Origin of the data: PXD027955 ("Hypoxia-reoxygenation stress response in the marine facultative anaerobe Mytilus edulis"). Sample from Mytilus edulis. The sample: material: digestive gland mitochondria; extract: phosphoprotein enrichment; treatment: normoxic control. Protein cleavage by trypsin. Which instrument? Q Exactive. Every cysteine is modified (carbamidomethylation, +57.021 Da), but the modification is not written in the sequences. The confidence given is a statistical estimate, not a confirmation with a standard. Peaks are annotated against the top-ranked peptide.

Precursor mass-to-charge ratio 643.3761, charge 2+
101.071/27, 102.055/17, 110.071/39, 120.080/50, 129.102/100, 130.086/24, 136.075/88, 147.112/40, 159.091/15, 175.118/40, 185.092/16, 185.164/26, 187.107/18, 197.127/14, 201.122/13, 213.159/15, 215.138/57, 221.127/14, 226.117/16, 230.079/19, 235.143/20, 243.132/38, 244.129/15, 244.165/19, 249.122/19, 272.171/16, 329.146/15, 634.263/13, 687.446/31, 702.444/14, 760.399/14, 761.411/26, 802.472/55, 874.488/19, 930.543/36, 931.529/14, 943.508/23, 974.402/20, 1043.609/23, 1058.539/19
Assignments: y1 at 147.112, y6 at 687.446, y7 at 802.472, y9 at 1043.609, b2 at 243.132, y1-H2O at 129.102, y1-NH3 at 130.086, a1 at 102.055, a2 at 215.138, Imm-Q at 101.071
Proposed peptide: ELLQDSALIRK
Match confidence: very strong, 99%
PTMs: none
Elemental formula: C56H100N16O18
Cleavages seen: 4 of 10
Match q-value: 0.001
Protein: TRAP1 (MEDL_12079, A0A8S3QNR0)
Protein positions: 423-433
Organism: Mytilus edulis
Precursor neutral mass: 1284.738 Da
Order not shown by the fragments: E1-L2, L3-Q4, S6-R10